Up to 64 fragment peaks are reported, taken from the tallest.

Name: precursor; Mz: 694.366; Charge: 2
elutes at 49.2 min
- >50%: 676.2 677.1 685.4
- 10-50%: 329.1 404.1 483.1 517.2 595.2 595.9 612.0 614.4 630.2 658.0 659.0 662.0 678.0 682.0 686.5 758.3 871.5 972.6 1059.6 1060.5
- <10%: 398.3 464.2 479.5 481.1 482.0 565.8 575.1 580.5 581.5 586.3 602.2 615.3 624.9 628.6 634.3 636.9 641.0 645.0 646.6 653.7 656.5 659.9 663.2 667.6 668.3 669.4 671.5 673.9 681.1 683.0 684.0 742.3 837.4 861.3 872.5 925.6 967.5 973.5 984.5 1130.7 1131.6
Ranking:
#1 C[Carbamidomethyl]PASTLQILGAEK (secure)
Formula: C59H102N16O20S; Calculated monoisotopic mass: 1386.7177 Da; Matched intensity: 38%; Neutral mass: 1386.717 Da; Residues the ladder does not order: Q7-L9, G10-K13
Interpreted peaks:
685.4,prec-H2O^2
871.5,y8
1059.6,y10
972.6,y9
758.3,b7 or y7
329.1,b3
630.2,b6
614.4,y12^2
517.2,b5 or y5
404.1,y4
1060.5,y10 13C
1130.7,y11
967.5,b9-NH3
973.5,y9 13C
872.5,y8 13C
602.2,a6
1131.6,y11 13C
984.5,b9
565.8,y11^2

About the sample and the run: The digest was prepared with trypsin. Precursor fragmentation: CID. Low-resolution MS/MS; allow 0.5 m/z on fragment masses.